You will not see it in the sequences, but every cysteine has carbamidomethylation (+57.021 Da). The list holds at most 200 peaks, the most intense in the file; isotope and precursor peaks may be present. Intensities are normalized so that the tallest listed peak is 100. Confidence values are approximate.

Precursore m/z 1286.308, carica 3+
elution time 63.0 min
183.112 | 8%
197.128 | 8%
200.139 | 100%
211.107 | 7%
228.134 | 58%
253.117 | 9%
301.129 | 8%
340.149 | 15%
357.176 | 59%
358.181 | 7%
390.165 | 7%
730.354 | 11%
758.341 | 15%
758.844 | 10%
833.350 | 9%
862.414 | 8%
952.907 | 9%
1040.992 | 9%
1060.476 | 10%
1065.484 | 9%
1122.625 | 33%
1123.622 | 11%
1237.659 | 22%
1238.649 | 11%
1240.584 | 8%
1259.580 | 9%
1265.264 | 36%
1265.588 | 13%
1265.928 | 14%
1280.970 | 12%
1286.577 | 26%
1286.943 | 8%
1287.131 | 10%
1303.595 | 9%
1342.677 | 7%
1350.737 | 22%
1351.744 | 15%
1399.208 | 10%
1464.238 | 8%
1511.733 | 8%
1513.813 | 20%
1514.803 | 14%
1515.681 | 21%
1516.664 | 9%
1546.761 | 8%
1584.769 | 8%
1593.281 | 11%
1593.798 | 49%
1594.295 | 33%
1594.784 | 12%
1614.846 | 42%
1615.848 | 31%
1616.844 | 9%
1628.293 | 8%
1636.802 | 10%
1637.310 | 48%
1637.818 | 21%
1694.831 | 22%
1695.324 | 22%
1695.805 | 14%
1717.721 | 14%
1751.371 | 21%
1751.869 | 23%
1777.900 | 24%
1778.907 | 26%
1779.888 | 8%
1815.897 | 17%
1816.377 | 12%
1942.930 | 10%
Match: NIEIDSPYEISRAPDELHYTYLDTFGRPVIVAY - 90%
Modifications: none
Calculated monoisotopic mass: 3855.8996 Da
Share of listed intensity explained: 47%
Protein: Dolichyl-diphosphooligosaccharide--protein glycosyltransferase subunit 1 (RPN1, P04843)
Protein's organism: Homo sapiens
Observed mass: 3855.902 Da
Stretches of unproven order: N1-I2, I4-D5, P7-L17, T24-V31, A32-Y33
What each peak is:
mz,ion
253.117,y2
1122.625,y10
1237.659,y11
1350.737,y12
1513.813,y13
1614.846,y14
1777.900,y15
1593.281,y27 2+
1636.802,y28 2+
228.134,b2
357.176,b3
1942.930,b17
1584.769,y27-NH3 2+
1628.293,y28-NH3 2+
211.107,b2-NH3
340.149,b3-NH3
200.139,a2
197.128,internal PV
301.129,internal HY
390.165,internal PYE
358.181,b3 isotope
1123.622,y10 isotope
1351.744,y12 isotope
1615.848,y14 isotope
1616.844,y14 2nd isotope
1778.907,y15 isotope

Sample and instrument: Organism(s): Homo sapiens. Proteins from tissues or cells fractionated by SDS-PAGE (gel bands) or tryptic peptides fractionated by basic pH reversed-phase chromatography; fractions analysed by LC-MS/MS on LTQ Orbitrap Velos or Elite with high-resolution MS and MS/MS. Sample details: clinical group: histologically normal; time: fetal; material: testis; extract: basic reversed-phase peptide fractionation; method: basic reversed-phase fractionation, LTQ Orbitrap Elite; fraction: 26. Fragmentation was carried out by HCD.